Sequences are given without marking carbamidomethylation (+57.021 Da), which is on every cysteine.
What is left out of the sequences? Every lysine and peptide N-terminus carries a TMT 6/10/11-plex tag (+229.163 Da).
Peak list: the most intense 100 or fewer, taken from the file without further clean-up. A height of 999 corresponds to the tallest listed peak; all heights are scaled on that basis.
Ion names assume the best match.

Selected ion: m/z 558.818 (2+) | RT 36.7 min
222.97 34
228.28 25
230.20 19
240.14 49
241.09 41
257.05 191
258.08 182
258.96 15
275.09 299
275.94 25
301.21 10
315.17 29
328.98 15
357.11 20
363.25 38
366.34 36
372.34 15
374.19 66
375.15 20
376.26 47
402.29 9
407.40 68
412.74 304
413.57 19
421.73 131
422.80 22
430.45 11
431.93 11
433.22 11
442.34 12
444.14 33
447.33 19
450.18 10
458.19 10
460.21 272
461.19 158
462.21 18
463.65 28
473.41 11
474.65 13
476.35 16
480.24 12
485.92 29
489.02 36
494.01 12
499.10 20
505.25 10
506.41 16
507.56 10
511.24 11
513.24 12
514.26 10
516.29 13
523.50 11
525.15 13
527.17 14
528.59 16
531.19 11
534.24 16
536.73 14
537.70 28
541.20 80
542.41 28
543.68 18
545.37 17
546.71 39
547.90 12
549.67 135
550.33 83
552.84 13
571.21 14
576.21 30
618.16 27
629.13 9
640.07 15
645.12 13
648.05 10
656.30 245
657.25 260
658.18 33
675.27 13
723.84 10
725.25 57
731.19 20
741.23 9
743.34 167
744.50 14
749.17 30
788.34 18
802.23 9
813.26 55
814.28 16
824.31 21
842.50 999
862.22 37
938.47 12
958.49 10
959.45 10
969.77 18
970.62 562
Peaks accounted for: y(2) +QQ 275.09, y(3) +V 374.19, y(4) +S 461.19, y(6) +PV 657.25, b(2) +MV 460.21, b(4) +PV 656.30, b(5) +S 743.34, b(6) +V 842.50, b(7) +Q 970.62, y(2)-H2O 257.05, y(4)-NH3 444.14, parent-H2O++ 549.67, y(3) iso1 375.15, y(4) iso1 462.21, y(6) iso1 658.18, b(5) iso1 744.50
Peptide: MVPVSVQQ
Estimated probability: 0.98
PTMs: only the fixed ones
Elemental formula: C46[13C]4H86N11[15N]O14S
Matched intensity: 59%
Source protein: Programmed cell death 6-interacting protein (PDCD6IP, Q8WUM4)
Protein positions: 358-365
Neutral mass: 1115.621 Da
Order taken from the database: M1-V2, P3-V4

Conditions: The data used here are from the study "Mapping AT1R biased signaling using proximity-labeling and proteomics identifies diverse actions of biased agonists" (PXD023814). Species: Homo sapiens. The sample: material: cells (streptavidin-enriched proximity-labeled proteins); genotype: doxycycline-inducible AT1R-APEX overexpression; extract: biotin-streptavidin enrichment; method: TMT multiplexed labeling, Orbitrap. Enzyme used for proteolysis: trypsin. How were the ions fragmented? By CID. Fragments were measured at unit resolution, so match them within 0.5 m/z.